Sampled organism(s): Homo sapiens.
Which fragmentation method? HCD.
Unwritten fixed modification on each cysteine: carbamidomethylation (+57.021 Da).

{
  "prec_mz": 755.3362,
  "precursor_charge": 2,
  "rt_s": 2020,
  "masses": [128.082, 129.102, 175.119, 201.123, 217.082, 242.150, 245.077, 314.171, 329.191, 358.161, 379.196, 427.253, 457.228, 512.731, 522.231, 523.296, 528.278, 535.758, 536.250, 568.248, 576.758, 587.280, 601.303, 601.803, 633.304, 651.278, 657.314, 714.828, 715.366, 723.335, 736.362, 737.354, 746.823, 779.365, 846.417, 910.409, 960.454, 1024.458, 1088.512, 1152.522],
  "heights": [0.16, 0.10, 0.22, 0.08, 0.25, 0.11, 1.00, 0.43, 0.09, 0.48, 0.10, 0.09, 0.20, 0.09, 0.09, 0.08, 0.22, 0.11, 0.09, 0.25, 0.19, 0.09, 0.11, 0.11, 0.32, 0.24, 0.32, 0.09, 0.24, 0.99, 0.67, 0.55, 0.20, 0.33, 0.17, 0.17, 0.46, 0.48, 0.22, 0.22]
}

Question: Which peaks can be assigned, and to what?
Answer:
  175.119 y1 +R
  522.231 y4 +EM[+15.9949]A
  651.278 y5 +E
  779.365 y6 +K
  910.409 y7 +M
  1024.458 y8 +N
  512.731 y8^2
  1152.522 y9 +Q
  576.758 y9^2
  633.304 y10^2 +I
  245.077 b2 +DE
  358.161 b3 +I
  329.191 y3-64
  587.280 y5-64
  846.417 y7-64
  960.454 y8-64
  1088.512 y9-64
  568.248 y9-17^2
  601.303 y10-64^2
  217.082 a2
  723.335 precursor-64^2
  746.823 precursor-17^2
  242.150 int IQ
  601.803 y10-64^2+i

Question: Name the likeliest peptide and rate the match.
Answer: DEIQNMKEEM[+15.9949]AR (confidence 0.99)